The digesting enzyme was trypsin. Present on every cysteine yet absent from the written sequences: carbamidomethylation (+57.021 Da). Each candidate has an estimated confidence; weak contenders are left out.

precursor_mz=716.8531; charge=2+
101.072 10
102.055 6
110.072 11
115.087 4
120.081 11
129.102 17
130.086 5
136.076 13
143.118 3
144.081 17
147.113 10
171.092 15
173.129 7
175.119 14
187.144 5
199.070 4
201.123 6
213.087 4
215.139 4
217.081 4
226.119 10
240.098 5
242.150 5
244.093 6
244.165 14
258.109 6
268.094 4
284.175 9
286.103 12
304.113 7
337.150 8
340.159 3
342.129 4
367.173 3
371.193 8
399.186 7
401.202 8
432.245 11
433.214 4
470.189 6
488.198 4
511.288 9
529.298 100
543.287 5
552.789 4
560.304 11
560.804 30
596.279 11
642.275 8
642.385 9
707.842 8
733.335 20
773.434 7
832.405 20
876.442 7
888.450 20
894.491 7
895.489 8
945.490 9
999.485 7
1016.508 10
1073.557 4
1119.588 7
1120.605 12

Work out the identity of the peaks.
ion	m/z
immonium Q	101.072
a1	102.055
y1-H2O	129.102
y1-NH3	130.086
y1	147.113
b2-H2O	199.070
b2	217.081
b3-H2O	286.103
b3	304.113
b4-H2O	399.186
y4	432.245
y5-H2O	511.288
y5	529.298
b6-H2O	642.275
y6	642.385
p-H2O++	707.842
y8	888.450
y9-NH3	999.485
y9	1016.508

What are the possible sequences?
ESSLQDMLPPSTK, 99%

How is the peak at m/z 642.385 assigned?
You are looking at y6 at m/z 642.385, which corresponds to the last 6 residues (LPPSTK), charge 1+.

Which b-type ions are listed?
b2 and b3.